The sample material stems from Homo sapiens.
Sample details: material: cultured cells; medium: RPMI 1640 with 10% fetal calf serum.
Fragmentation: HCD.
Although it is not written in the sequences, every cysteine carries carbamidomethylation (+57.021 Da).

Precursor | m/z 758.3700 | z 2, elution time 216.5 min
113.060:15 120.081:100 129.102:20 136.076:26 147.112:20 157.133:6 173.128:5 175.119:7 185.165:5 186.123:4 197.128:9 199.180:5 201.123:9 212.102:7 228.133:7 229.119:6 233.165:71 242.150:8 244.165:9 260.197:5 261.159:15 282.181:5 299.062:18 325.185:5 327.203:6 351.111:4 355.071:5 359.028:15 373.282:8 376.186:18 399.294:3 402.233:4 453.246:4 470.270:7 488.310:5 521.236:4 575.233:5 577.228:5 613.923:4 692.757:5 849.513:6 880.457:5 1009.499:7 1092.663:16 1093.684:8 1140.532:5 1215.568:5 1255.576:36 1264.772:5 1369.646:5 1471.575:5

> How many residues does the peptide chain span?
12 residues long.

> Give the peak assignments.
147.112  y1 +K
260.197  y2 +L
373.282  y3 +L
488.310  y4 +D
880.457  y7 +NMF
1009.499  y8 +E
1140.532  y9 +M
1255.576  y10 +D
261.159  b2 +FI
376.186  b3 +D
129.102  y1-H2O
233.165  a2
201.123  internal ID-CO
229.119  internal ID
120.081  imm F

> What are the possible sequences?
FIDMENMFDLLK (strong)

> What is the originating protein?
ATP-binding cassette sub-family B member 6 (ABCB6, Q9NP58), residues 558 to 569.

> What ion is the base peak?
The signal at m/z 120.081 corresponds to imm F, namely the immonium ion of phenylalanine.